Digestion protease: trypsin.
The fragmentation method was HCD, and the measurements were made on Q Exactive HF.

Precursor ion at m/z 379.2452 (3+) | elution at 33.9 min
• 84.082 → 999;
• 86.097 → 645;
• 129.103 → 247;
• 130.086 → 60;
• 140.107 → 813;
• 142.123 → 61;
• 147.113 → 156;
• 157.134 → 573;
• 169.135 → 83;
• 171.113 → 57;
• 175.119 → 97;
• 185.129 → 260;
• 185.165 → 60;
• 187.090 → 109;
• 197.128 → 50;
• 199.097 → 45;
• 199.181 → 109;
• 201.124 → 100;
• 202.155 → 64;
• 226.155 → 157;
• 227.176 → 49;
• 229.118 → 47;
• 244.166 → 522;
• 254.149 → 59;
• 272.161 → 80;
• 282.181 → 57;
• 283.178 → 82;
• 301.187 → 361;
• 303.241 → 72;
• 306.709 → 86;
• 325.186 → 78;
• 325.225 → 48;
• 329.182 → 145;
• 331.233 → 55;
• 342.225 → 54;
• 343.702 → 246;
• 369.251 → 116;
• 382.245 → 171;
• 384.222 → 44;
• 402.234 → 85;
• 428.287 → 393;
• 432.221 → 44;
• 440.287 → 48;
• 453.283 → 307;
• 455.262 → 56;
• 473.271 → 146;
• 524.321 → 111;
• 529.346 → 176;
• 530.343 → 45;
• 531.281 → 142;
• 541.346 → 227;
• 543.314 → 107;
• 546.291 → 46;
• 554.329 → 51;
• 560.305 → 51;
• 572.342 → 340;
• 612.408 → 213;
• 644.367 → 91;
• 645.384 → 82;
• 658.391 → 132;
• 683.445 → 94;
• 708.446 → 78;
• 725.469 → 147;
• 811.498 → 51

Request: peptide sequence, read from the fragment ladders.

Converting the precursor at m/z 379.2452 (3+) to neutral mass gives 1134.714 Da.

The y-ion series, read from the C-terminus, with a start of 19.018 (water plus a proton):
y1 147.113: +128.095 = K
y2 244.166: +97.053 = P
y? 428.287: +184.121 = maybe A + L/I; order not shown
y? 612.408: +184.121 = maybe A + L/I; order not shown
y? 683.445: +71.037 = A
y? 811.498: +128.053 = maybe Q, or A + G; order not shown
From the final y ion to the whole peptide (MH+): 324.22 = a stretch that the mass alone does not identify

In the b series, reading runs from the N-terminus and begins at a proton (1.007):
b2 226.155: +225.148 = maybe K + P; order not shown
b3 325.225: +99.070 = V
b4 382.245: +57.020 = G
b5 453.283: +71.038 = A
b6 524.321: +71.038 = A
b? 708.446: +184.125 = maybe A + L/I; order not shown
Going from the last b ion to the whole peptide (MH+ minus water): 409.26 = a stretch that the mass alone does not identify

Reading, N- to C-terminus: <225.148>VGAA<184.125><184.121>PK (unresolved stretches are given as masses).

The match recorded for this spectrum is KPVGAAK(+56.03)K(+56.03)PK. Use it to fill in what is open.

- KP: calculated 225.148, observed 225.148
- K(+56.03): calculated 184.121, observed 184.125
- K(+56.03): calculated 184.121, observed 184.121
Its calculated mass is 1134.712 Da, and the precursor gives 1134.714.

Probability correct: 90%
Peak labels: y1 +K = 147.113 | y2 +P = 244.166 | y3 +K(+56.03) = 428.287 | y4 +K(+56.03) = 612.408 | y4(2+) = 306.709 | y5 +A = 683.445 | y5(2+) = 342.225 | y7 +GA = 811.498 | b2 +KP = 226.155 | b3 +V = 325.225 | b4 +G = 382.245 | b5 +A = 453.283 | b6 +A = 524.321 | b7 +K(+56.03) = 708.446 | y1-18 = 129.103 | y1-17 = 130.086 | b6-17(2+) = 254.149 | PVGA internal = 325.186 | GAAK(+56.03) internal = 384.222 | AK(+56.03)K(+56.03) internal = 440.287 | Imm-K-17 = 84.082